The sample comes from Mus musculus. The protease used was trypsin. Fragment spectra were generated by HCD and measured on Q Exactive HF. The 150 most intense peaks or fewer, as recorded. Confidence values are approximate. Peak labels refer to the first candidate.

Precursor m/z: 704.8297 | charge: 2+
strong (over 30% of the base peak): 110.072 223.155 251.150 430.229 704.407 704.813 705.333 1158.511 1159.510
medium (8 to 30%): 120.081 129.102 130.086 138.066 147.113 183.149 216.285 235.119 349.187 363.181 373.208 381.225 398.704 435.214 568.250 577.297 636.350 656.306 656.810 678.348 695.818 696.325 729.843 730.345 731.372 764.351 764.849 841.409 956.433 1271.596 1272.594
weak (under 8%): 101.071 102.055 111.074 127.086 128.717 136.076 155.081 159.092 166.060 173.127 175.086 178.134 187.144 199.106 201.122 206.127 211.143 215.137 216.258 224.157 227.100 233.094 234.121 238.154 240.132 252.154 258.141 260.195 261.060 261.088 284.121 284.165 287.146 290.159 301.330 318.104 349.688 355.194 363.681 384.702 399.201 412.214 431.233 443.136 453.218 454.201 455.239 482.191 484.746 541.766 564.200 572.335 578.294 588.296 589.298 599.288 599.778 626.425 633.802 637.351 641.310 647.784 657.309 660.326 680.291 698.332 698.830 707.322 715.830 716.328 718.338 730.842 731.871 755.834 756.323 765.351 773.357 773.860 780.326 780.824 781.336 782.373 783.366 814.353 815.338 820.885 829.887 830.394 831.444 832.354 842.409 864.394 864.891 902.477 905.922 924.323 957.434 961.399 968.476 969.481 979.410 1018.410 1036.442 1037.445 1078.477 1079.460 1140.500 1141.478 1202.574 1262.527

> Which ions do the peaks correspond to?
* 102.055 = Imm-E
* 110.072 = Imm-H
* 111.074 = Imm-H iso1
* 120.081 = Imm-F
* 127.086 = internal GP-CO
* 129.102 = y1-H2O
* 130.086 = y1-NH3
* 136.076 = Imm-Y
* 147.113 = y1
* 155.081 = internal GP
* 159.092 = Imm-W
* 199.106 = internal PE-CO
* 223.155 = a2
* 224.157 = a2 iso1
* 227.100 = internal PE
* 251.150 = b2
* 252.154 = b2 iso1
* 258.141 = y2-H2O
* 355.194 = y3-H2O
* 373.208 = y3
* 412.214 = y4-H2O
* 430.229 = y4
* 431.233 = y4 iso1
* 435.214 = b3-H2O
* 453.218 = b3
* 568.250 = b4
* 577.297 = y5
* 660.326 = y6-H2O
* 678.348 = y6
* 695.818 = prec-H2O^2
* 696.325 = prec-H2O^2 iso1
* 814.353 = b6-H2O
* 832.354 = b6
* 841.409 = y7
* 842.409 = y7 iso1
* 956.433 = y8
* 957.434 = y8 iso1
* 1036.442 = b8
* 1037.445 = b8 iso1
* 1140.500 = y9-H2O
* 1141.478 = y9-NH3
* 1158.511 = y9
* 1159.510 = y9 iso1
* 1271.596 = y10
* 1272.594 = y10 iso1

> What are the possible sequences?
#1 HLW[Oxidation]DYTFGPEK	highly likely

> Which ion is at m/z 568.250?
At m/z 568.250 the ion is b4, which denotes the first 4 residues (HLWD), charge 1+.